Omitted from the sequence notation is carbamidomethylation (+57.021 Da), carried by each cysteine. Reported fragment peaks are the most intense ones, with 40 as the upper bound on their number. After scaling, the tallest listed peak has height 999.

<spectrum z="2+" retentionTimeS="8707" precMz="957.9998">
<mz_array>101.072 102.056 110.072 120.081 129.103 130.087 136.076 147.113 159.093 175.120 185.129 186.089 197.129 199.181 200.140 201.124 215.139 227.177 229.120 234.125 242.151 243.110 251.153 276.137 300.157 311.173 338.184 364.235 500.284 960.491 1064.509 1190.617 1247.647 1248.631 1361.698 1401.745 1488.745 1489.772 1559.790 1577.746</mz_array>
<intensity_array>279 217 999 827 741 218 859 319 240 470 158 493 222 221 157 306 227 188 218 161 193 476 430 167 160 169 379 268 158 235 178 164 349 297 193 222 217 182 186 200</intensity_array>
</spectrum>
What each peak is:
102.056  Imm-E
136.076  Imm-Y
175.120  y1
186.089  b2
242.151  internal-AGI
243.110  b3
338.184  b4-H2O
500.284  y4
1190.617  y10
1247.647  y11
1559.790  y15
Proposed peptide: NAGIAGALGAIIYDDEPVR
Confidence: 0.90
Could also be: none close
Modified residues: none
Theoretical neutral mass: 1913.9847 Da
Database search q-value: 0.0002
Source protein: Peptide hydrolase (APE3, A0A1D8PI95)
Protein positions: 228-246
Measured neutral mass: 1913.985 Da

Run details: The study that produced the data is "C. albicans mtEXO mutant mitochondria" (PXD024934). The sample derives from Candida albicans. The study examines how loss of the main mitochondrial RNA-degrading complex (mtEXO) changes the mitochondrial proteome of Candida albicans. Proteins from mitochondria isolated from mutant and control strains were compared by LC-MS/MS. Sample details: material: isolated mitochondria; extract: FASP trypsin digest. Proteolytic enzyme: trypsin. These are HCD spectra acquired on LTQ Orbitrap Elite.